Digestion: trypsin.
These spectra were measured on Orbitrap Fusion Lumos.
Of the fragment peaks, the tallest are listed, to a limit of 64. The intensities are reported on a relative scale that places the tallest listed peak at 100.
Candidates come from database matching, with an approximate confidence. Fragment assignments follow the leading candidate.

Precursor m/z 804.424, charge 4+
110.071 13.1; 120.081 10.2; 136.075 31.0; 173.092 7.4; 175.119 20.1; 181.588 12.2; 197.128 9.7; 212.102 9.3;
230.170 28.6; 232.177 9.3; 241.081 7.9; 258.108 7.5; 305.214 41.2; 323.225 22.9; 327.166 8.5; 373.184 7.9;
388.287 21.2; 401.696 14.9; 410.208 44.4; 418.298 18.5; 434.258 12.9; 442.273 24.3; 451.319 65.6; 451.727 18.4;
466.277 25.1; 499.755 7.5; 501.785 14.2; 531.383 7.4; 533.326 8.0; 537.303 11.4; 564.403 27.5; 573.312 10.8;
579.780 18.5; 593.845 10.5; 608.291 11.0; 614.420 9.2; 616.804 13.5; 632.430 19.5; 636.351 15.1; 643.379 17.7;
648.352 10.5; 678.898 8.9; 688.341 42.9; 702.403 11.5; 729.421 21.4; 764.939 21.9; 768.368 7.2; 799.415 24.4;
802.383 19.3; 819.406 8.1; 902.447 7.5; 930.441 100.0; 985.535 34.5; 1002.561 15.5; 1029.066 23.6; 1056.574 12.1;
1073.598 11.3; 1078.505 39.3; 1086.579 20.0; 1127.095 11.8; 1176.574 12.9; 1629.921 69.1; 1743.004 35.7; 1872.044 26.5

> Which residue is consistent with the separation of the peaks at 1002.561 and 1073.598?
The match is alanine (A): gap 71.037, residue mass 71.037.

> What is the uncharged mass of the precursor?
3213.667 Da = 4 × (m/z − 1.00728).

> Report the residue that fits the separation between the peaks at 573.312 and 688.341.
Spacing 115.029 -> aspartate (D), residue mass 115.027.

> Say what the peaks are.
175.12 is y1 +R | 466.28 is y4 +PPP | 1002.56 is y8 | 501.79 is y8++ | 1073.60 is y9 +A | 537.30 is y9++ | 593.85 is y10++ +L | 643.38 is y11++ +V | 678.90 is y12++ +A | 729.42 is y13++ +T | 764.94 is y14++ +A | 1629.92 is y15 +T | 1743.00 is y16 +I | 1872.04 is y17 +E | 1029.07 is y19++ +GQ | 1086.58 is y20++ +D | 442.27 is b1 +(tmtpro)-H | 573.31 is b2 +M | 688.34 is b3 +D | 373.18 is b4++ +G | 802.38 is b5 +G | 401.70 is b5++ | 930.44 is b6 +Q | 579.78 is b8++ +ID | 608.29 is b9++ +G | 702.40 is y6-NH3 | 985.54 is y8-NH3 | 1056.57 is y9-NH3 | 902.45 is a6 | 173.09 is TA internal | 258.11 is QE internal | 110.07 is imm H | 305.21 is cleaved tag

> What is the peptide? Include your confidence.
(tmtpro)-HMDGGQIDGQEITATAVLAPWPRPPPR (very strong)

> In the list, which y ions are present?
y1, y4, y8, y9, y10, y11, y12, y13, y14, y15, y16, y17, y19 and y20.

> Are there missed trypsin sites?
None.

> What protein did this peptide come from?
RNA-binding protein with serine-rich domain 1 (Rnps1, Q99M28), residues 222 to 248.

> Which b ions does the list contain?
b1, b2, b3, b4, b5, b6, b8 and b9.